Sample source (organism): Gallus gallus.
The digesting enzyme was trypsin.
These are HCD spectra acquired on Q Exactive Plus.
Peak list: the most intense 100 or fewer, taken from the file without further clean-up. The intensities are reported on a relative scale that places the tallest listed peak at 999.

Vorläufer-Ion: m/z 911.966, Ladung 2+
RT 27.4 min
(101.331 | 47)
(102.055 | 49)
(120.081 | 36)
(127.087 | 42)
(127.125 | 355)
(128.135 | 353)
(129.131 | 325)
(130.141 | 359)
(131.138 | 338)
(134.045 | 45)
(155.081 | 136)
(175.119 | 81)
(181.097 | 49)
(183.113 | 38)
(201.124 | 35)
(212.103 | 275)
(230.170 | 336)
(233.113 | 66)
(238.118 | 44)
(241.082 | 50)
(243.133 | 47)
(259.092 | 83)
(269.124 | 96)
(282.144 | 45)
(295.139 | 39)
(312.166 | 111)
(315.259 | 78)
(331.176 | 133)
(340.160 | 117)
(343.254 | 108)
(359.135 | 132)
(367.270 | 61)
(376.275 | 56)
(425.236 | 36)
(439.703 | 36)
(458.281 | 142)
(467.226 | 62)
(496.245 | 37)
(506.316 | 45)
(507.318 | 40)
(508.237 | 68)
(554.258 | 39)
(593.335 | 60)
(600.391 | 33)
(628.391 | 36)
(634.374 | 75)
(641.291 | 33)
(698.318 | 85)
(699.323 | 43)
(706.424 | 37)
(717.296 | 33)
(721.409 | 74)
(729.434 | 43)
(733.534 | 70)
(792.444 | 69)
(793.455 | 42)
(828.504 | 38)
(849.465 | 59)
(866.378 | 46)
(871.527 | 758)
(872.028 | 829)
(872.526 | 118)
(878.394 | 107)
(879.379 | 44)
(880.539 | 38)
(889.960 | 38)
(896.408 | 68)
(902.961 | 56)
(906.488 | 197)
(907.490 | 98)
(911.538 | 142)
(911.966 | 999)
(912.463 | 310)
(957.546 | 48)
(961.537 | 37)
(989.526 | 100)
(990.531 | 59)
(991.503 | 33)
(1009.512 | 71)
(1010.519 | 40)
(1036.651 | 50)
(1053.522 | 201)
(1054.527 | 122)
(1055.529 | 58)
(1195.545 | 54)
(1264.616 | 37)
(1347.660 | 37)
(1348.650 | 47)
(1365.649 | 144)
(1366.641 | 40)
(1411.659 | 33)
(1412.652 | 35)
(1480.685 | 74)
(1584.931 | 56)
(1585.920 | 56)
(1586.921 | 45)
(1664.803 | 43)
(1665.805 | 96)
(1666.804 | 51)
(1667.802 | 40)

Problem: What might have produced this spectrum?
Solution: [TMT6plex]-IN[Deamidated]GLTVEQTEAMMR
Confidence: confident
Could also be: none

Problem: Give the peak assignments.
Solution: 102.055 imm. E, 127.125 reporter, 128.135 reporter, 129.131 reporter, 130.141 reporter, 131.138 reporter, 175.119 y1+, 230.170 tag ion, 315.259 a1+, 343.254 b1+, 458.281 b2+, 508.237 y4+, 600.391 a4+, 628.391 b4+, 729.434 b5+, 828.504 b6+, 866.378 y7+, 902.961 parent-H2O++, 911.966 parent++, 912.463 parent++ 13C, 957.546 b7+, 1195.545 y10+, 1365.649 y12+, 1366.641 y12+ 13C, 1480.685 y13+

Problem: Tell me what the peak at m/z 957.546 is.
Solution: You are looking at b7+ at m/z 957.546, which corresponds to the first 7 residues (INGLTVE), charge 1+.

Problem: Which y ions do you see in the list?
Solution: y1, y4, y7, y10, y12 and y13.

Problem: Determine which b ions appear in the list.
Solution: b1, b2, b4, b5, b6 and b7.